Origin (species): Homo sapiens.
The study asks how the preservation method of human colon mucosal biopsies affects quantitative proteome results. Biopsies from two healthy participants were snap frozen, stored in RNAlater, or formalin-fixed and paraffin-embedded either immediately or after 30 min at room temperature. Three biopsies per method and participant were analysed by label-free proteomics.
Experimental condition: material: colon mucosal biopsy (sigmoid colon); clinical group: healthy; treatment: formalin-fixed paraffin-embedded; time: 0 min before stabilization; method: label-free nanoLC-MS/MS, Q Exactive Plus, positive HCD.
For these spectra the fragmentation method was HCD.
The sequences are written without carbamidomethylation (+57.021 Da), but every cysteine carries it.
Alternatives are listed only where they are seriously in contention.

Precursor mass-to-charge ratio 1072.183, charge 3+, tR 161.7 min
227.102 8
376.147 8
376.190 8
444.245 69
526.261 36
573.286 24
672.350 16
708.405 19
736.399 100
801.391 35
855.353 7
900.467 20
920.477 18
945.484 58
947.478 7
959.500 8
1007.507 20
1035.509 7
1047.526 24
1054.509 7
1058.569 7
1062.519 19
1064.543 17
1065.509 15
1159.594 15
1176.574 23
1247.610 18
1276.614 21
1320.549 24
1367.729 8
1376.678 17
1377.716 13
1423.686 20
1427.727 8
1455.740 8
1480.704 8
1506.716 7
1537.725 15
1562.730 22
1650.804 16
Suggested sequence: (ac)-RSLEPLPSSGPDFGGLGEEAEFVEVEPEAK
Probability correct: 0.90
Modified residues: acetylation on the N-terminus; Cleavages seen: 10 of 29; Protein match: Sorting and assembly machinery component 50 homolog (SAMM50, Q9Y512); Residues: 7-36; Organism: Homo sapiens; Observed mass: 3213.527 Da
Ions assigned: 444.245: y4+, 573.286: y5+, 672.350: y6+, 801.391: y7+, 900.467: y8+, 1047.526: y9+, 1176.574: y10+, 1247.610: y11+, 1376.678: y12+, 1562.730: y14+